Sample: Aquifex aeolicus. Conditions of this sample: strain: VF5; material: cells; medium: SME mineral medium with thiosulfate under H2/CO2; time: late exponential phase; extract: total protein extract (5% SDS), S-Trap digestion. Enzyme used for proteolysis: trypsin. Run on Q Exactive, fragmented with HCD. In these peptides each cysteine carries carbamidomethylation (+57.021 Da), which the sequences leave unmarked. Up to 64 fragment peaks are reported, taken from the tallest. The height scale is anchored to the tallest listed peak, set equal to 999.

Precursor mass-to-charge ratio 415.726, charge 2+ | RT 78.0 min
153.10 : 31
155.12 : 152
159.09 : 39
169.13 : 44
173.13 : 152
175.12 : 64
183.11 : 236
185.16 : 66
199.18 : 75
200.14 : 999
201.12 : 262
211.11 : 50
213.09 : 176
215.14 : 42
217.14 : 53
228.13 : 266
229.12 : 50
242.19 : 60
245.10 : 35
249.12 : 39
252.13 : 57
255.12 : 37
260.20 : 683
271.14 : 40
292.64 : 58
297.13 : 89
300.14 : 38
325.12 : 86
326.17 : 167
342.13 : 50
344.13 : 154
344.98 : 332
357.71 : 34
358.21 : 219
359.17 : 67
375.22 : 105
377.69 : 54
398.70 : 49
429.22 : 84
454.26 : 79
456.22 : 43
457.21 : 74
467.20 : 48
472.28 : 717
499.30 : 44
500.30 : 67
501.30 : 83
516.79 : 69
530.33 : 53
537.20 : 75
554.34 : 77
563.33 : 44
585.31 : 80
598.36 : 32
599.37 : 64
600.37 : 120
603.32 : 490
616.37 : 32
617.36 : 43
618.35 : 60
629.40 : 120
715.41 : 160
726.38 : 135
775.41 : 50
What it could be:
1. NLMPDLK [good]
PTMs: none
Theoretical neutral mass: 829.4368 Da
Matched intensity: 55%
Cleavages seen: 4 of 6
Organism: Aquifex aeolicus
Fragment matches: y2 (260.20) | y3 (375.22) | y4 (472.28) | y5 (603.32) | b2 (228.13) | b3 (359.17) | y2-H2O (242.19) | y4-H2O (454.26) | y5-H2O (585.31) | b2-NH3 (211.11) | a2 (200.14) | internal-DL-CO (201.12) | internal-PD (213.09) | internal-DL (229.12) | internal-PDL (326.17) | internal-MPD (344.13) | internal-LMPD (457.21)